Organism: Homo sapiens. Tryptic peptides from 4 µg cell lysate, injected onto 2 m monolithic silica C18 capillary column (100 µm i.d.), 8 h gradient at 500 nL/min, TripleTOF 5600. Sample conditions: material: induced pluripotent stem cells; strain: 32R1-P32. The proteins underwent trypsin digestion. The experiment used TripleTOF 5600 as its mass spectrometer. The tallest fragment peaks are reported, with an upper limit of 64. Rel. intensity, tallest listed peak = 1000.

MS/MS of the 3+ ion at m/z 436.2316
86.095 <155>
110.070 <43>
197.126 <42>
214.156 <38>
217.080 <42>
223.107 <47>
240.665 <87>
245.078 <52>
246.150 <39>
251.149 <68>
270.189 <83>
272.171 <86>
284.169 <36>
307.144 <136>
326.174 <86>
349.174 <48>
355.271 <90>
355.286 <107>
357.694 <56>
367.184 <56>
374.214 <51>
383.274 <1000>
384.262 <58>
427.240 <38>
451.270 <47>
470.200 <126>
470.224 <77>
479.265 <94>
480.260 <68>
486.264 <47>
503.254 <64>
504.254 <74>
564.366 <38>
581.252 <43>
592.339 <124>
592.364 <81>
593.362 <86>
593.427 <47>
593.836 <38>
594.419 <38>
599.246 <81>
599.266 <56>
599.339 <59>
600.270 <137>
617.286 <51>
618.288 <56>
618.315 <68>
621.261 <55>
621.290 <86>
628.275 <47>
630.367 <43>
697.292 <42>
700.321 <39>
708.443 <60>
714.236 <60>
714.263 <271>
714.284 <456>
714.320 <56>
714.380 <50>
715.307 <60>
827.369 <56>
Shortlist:
#1 RLIPIDEYC(cam)K (prob. 0.99)
Chemical formula: C58H95N15O17S | Calculated monoisotopic mass: 1305.6751 Da | Backbone bonds with an ion: 7 of 9 | Protein: SH3 and PX domain-containing protein 2B (SH3PXD2B, A1X283) | Residues: 94-103 | Protein's organism: Homo sapiens | Neutral mass: 1305.673 Da | Order taken from the database: R1-L2, C9-K10
Fragment assignments:
* 86.10 = imm L/I
* 217.08 = DE-CO internal
* 240.67 = b4^2
* 245.08 = DE internal
* 270.19 = b2
* 307.14 = y2
* 355.29 = a3
* 383.27 = b3
* 470.20 = y3
* 599.25 = y4
* 708.44 = b6
* 714.28 = y5
* 827.37 = y6